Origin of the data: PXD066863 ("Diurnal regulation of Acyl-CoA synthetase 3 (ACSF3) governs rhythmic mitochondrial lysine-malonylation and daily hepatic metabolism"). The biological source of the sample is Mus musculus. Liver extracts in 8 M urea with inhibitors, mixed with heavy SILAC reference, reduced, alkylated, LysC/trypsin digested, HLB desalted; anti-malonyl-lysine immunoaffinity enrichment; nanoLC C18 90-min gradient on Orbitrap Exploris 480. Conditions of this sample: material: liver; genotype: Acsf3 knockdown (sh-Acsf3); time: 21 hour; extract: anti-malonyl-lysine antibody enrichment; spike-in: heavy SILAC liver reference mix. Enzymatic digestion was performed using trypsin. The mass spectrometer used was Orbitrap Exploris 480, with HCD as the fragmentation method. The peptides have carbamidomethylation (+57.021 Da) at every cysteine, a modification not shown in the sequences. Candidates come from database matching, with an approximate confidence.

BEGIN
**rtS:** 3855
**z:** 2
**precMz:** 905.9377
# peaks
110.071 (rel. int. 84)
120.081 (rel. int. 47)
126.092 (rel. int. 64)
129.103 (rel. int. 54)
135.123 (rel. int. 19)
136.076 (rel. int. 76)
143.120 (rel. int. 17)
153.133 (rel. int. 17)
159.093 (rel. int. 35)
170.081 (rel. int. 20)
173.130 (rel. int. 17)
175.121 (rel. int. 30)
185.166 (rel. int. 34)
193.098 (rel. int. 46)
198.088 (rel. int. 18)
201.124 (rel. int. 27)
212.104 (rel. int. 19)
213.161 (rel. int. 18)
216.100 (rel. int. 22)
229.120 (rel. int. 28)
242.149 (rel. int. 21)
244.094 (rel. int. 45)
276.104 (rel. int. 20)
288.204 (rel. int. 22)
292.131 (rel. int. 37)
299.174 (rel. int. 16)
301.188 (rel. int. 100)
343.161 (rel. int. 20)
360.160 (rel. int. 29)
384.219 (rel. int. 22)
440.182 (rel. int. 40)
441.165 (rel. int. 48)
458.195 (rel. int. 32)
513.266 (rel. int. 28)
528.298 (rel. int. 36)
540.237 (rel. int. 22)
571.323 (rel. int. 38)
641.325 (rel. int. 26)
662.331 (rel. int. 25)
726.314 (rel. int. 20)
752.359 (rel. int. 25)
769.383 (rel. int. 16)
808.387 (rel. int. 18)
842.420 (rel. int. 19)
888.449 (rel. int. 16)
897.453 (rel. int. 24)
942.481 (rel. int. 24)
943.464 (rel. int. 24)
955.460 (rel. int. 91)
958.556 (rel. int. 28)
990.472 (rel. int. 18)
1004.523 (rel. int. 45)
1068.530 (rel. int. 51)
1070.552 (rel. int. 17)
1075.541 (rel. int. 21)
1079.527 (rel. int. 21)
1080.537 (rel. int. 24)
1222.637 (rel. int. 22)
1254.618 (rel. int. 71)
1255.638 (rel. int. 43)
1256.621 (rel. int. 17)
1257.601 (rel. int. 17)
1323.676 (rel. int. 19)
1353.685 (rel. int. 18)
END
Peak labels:
mz,ion
153.133,y1
384.219,y4
513.266,y5
641.325,y6
769.383,y7
955.460,y8
1068.530,y9
1254.618,y10
1353.685,y11
244.094,b2
343.161,b3
458.195,b4
135.123,y1-H2O
752.359,y7-NH3
440.182,b4-H2O
441.165,b4-NH3
540.237,b5-NH3
726.314,b6-NH3
216.100,a2
159.093,imm W
Top candidate: QDVDVWLWQQEGSSK(+6.02) (prob. 99%)
PTMs: a heavy SILAC label on K15
Calculated monoisotopic mass: 1809.8629 Da
Mass error: -1.1 ppm
Bond coverage: 11 of 14
Observed mass: 1809.861 Da
Residues the ladder does not order: Q1-D2, G12-S14